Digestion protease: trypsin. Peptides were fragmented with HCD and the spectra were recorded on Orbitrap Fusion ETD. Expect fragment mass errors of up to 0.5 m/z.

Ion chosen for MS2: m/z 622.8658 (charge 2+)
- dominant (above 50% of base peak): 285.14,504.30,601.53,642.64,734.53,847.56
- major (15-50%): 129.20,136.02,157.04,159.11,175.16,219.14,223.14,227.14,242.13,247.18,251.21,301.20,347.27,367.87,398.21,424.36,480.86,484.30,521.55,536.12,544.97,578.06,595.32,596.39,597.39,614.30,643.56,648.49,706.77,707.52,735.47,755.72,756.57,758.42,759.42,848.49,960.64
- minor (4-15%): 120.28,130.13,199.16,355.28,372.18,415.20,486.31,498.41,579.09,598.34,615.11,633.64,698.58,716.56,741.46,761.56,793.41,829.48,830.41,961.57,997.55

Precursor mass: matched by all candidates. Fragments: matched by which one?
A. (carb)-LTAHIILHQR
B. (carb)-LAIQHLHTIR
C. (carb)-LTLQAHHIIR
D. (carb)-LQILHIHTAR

The peptide is (carb)-LQILHIHTAR (D).

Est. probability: 90%
Peaks accounted for: 129.20 = a1, 157.04 = b1, 175.16 = y1, 285.14 = b2, 347.27 = y3, 367.87 = y6++, 398.21 = b3, 424.36 = y7++, 480.86 = y8++, 484.30 = y4, 544.97 = y9++, 597.39 = y5, 598.34 = y5 iso1, 648.49 = b5, 734.53 = y6, 735.47 = y6 iso1, 761.56 = b6, 829.48 = y7-H2O, 847.56 = y7, 848.49 = y7 iso1, 960.64 = y8, 961.57 = y8 iso1